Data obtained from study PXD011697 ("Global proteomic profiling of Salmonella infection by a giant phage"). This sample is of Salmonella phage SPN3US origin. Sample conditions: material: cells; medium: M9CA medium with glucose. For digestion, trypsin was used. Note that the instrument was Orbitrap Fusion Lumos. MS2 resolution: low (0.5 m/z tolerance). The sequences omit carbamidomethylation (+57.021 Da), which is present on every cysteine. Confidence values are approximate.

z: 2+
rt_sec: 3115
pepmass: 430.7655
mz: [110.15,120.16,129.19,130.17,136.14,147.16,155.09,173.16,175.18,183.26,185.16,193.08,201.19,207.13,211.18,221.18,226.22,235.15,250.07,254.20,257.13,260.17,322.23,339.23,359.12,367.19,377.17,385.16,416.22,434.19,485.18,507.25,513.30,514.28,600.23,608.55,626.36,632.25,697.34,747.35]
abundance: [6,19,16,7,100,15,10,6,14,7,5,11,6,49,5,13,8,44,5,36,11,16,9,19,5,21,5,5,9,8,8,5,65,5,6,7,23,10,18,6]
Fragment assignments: {"513.30": "y5+", "207.13": "a2+", "235.15": "b2+", "626.36": "y6+", "697.34": "y7+", "260.17": "y2+", "147.16": "y1+", "257.13": "y5++", "416.22": "y4+", "485.18": "b5-NH3+", "359.12": "y3+", "514.28": "y5+ isotope"}
Rank 1: YALPGVIK [confident, 99%]
PTMs: none; Calculated mass: 859.5167 Da; Mass error: -0.3 ppm; Backbone bonds with an ion: 7 of 7; Observed mass: 859.516 Da; Residues whose order the peaks leave open: none